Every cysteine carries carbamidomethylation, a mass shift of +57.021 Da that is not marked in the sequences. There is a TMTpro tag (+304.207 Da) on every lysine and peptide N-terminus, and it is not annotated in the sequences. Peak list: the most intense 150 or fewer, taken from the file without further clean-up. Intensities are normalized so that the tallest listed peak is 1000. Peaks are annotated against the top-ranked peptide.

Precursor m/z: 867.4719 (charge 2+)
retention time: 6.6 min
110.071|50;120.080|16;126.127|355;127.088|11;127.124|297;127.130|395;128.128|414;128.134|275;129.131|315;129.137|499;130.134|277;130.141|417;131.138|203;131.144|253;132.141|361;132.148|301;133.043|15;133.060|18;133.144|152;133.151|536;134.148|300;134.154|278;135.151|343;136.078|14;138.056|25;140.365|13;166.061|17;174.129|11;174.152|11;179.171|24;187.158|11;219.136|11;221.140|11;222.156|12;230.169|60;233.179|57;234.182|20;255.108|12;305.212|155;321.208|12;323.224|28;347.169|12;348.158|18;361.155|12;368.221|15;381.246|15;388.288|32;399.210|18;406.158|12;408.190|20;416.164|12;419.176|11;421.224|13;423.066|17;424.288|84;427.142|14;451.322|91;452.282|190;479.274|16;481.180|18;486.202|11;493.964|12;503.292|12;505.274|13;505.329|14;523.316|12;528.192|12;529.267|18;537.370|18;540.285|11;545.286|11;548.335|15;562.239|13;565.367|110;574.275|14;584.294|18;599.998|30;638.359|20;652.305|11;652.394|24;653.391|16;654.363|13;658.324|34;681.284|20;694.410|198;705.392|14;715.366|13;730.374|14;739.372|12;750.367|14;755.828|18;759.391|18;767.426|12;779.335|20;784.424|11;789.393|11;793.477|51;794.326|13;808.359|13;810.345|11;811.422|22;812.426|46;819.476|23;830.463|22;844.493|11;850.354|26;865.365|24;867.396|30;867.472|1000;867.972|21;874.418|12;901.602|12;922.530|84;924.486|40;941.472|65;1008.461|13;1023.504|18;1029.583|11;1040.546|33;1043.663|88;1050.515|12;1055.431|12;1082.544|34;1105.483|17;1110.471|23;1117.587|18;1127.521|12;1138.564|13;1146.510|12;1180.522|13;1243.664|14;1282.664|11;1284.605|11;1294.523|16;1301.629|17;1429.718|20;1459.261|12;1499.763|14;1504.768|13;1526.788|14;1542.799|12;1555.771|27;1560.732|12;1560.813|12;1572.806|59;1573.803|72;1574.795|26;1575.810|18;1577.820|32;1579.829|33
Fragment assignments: [(451.322, "y1 +K"), (565.367, "y2 +N"), (1082.544, "y7"), (505.329, "b2 +VT"), (652.394, "b3 +F"), (767.426, "b4 +D"), (548.335, "y2-NH3"), (867.472, "prec++"), (120.080, "Imm-F"), (305.212, "cleaved tag"), (126.127, "reporter ion"), (127.124, "reporter ion"), (127.130, "reporter ion"), (128.128, "reporter ion"), (128.134, "reporter ion"), (129.131, "reporter ion"), (129.137, "reporter ion"), (130.134, "reporter ion"), (130.141, "reporter ion"), (131.138, "reporter ion"), (131.144, "reporter ion"), (132.141, "reporter ion"), (132.148, "reporter ion"), (133.144, "reporter ion"), (133.151, "reporter ion"), (134.148, "reporter ion"), (134.154, "reporter ion"), (135.151, "reporter ion"), (867.972, "prec++ iso1")]
Sequences that fit:
1. VTFDAEAMNK [0.90]
Modified residues: only the fixed ones
Calculated monoisotopic mass: 1732.9315 Da
Mass error: -1.3 ppm
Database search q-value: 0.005
From protein: Telomerase-binding protein EST1A (SMG6, Q86US8)
Organism: Homo sapiens
Observed mass: 1732.929 Da
Residues the ladder does not order: V1-T2, A5-M8

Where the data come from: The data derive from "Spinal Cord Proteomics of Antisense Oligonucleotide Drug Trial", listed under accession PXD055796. The specimen is from Homo sapiens. Sample details: run type: fraction series; material: spinal cord tissue; extract: high-pH reversed-phase peptide fraction; fraction: 87. The proteins underwent trypsin digestion. Precursors were fragmented using HCD; instrument: Orbitrap Astral.